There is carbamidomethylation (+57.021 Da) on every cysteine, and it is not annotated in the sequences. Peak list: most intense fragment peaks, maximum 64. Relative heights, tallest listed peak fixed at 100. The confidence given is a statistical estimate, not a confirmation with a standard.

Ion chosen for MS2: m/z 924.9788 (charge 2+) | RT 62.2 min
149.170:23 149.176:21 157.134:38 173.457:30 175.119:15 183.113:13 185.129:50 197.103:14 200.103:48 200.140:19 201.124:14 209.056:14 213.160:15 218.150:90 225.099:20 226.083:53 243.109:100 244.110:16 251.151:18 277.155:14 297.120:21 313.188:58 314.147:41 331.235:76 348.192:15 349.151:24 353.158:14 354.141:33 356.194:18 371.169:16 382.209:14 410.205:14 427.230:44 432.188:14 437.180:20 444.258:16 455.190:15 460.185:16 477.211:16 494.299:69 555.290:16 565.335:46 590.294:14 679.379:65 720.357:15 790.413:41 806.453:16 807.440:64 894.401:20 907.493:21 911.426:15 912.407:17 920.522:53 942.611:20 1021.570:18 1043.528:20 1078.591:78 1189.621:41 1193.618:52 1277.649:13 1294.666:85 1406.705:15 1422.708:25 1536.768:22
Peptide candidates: {"IAQNQTDGTIQNAYLAK": 0.99}
Molecular formula: C79H129N23O28
Precursor mass error: +2.9 ppm
Bonds covered: 14 of 16
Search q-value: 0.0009
Protein match: Autotransporter domain-containing protein (HMPREF0397_1414, D5RDX9)
Taxon: Fusobacterium nucleatum
Neutral mass: 1847.943 Da
Cleavage: one end was not made by the enzyme
Order not shown by the fragments: I1-A2, A16-K17
Ions assigned: 218.150 = y2+; 331.235 = y3+; 494.299 = y4+; 565.335 = y5+; 679.379 = y6+; 807.440 = y7+; 920.522 = y8+; 1021.570 = y9+; 1078.591 = y10+; 1193.618 = y11+; 1294.666 = y12+; 1536.768 = y14+; 185.129 = b2+; 313.188 = b3+; 427.230 = b4+; 555.290 = b5+; 200.140 = y2-H2O+; 201.124 = y2-NH3+; 790.413 = y7-NH3+; 1277.649 = y12-NH3+; 410.205 = b4-NH3+; 911.426 = b9-H2O+; 912.407 = b9-NH3+; 157.134 = a2+; 200.103 = int(AQ); 243.109 = int(QN); 277.155 = int(YL); 314.147 = int(AQN); 348.192 = int(AYL); 349.151 = int(NAY); 356.194 = int(IQN); 371.169 = int(QNQ); 477.211 = int(QNAY)

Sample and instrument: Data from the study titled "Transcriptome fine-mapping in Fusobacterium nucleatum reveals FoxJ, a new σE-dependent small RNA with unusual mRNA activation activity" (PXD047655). Sampled organism(s): Fusobacterium nucleatum subsp. nucleatum ATCC 23726. Sample conditions: strain: ATCC 23726; material: cells; genome: NZ_CP028109.1. The protease used was trypsin. The instrument was Orbitrap Fusion, and the fragmentation method was HCD.